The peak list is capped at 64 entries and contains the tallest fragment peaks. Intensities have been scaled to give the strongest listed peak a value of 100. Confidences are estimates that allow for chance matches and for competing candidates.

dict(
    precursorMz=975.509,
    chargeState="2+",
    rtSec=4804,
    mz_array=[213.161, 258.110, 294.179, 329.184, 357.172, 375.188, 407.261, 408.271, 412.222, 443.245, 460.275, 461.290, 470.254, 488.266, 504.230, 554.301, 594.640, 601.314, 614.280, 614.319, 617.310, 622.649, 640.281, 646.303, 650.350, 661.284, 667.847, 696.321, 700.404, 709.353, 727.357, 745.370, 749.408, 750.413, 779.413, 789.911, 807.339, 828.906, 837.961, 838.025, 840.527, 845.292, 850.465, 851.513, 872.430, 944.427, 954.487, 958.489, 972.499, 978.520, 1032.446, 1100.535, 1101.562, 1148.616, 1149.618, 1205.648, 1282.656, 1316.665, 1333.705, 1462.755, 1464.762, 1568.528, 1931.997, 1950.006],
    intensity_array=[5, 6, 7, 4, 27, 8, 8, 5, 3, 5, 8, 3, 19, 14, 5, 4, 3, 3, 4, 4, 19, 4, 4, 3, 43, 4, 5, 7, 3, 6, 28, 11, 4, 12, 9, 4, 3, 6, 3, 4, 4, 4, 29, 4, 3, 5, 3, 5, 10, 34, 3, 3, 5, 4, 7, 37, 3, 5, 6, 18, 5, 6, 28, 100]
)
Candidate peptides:
- STSVIEQGGIQTVDQLFK, probability 99%
Modifications: none
Backbone bonds with an ion: 12 of 17
Measured neutral mass: 1949.003 Da
Marked peaks:
294.18	y2
407.26	y3
650.35	y5
749.41	y6
850.47	y7
978.52	y8
1148.62	y10
1205.65	y11
1333.71	y12
1462.76	y13
837.96	y15 2+
375.19	b4
488.27	b5
617.31	b6
745.37	b7
972.50	b10
1316.67	y12-NH3
779.41	y14-H2O 2+
258.11	b3-H2O
357.17	b4-H2O
470.25	b5-H2O
727.36	b7-H2O
954.49	b10-H2O
1282.66	b13-H2O
460.28	a5
1950.01	prec
213.16	internal VI
329.18	internal QTV

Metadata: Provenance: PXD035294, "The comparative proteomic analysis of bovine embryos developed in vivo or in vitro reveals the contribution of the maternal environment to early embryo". Sample species: Bos taurus. Proteolytic enzyme: trypsin. Instrument | timsTOF.